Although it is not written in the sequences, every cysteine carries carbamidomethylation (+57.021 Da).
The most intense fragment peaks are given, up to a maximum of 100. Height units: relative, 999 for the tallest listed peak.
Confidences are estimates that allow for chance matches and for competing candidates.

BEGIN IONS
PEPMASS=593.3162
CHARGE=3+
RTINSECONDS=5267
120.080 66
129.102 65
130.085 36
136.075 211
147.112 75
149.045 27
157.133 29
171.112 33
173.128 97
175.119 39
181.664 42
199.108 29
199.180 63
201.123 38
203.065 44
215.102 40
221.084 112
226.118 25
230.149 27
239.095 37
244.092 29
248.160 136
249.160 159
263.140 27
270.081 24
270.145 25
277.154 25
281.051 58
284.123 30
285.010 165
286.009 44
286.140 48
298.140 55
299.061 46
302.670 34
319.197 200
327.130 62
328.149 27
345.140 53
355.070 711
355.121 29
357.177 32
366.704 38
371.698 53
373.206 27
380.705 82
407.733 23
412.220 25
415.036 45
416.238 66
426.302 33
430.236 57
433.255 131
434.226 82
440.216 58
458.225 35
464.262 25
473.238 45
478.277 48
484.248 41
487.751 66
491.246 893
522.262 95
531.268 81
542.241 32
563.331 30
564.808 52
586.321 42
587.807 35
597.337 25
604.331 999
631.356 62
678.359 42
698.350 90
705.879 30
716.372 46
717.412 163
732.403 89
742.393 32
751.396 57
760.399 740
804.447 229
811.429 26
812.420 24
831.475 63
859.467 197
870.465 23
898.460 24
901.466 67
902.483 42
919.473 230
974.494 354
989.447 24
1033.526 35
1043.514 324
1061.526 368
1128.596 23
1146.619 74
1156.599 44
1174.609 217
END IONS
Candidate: YLRPTEVDSLIGDATK (99%)
Chemical formula: C78H128N20O27 | Mass error: +0.6 ppm | Explained intensity: 74% | Backbone bonds with an ion: 13 of 15 | Residues whose order the peaks leave open: Y1-L2, P4-T5
What each peak is: y6 604.331, y5 491.246, b6 760.399, b9 1061.526, b8 974.494, b9-H2O 1043.514, y9 919.473, y8 804.447, b10 1174.609, immonium Y 136.075, y3 319.197, b7 859.467, y7 717.412, a2 249.160, y2 248.160, b3 433.255, internal SL-CO 173.128, b9-H2O 2+ 522.262, a6 732.403, b6 2+ 380.705, y4 434.226, b9 2+ 531.268, y1 147.112, a10 1146.619, y9-H2O 901.466, b8 2+ 487.751, y1-H2O 129.102, a7 831.475, b5 631.356, y14 2+ 751.396, b7 2+ 430.236, b6-H2O 2+ 371.698, internal GDAT 345.140, internal IGD 286.140, y5-H2O 473.238, internal DS 203.065, b10-H2O 1156.599, y6-H2O 586.321, internal RPTE 484.248, internal VD 215.102, internal SL 201.123, y1-NH3 130.085, b10 2+ 587.807, a9 1033.526, y6 2+ 302.670, internal IG 171.112, internal IGDA 357.177, b6-H2O 742.393, internal PT 199.108, internal GDA 244.092, y2-H2O 230.149, internal PTE 328.149, b2 277.154

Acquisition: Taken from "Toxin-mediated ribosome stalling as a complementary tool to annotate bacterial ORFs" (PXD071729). The sample was prepared from Mycobacterium tuberculosis H37Rv. Peptides were produced with trypsin as the protease. Measured on Orbitrap Eclipse.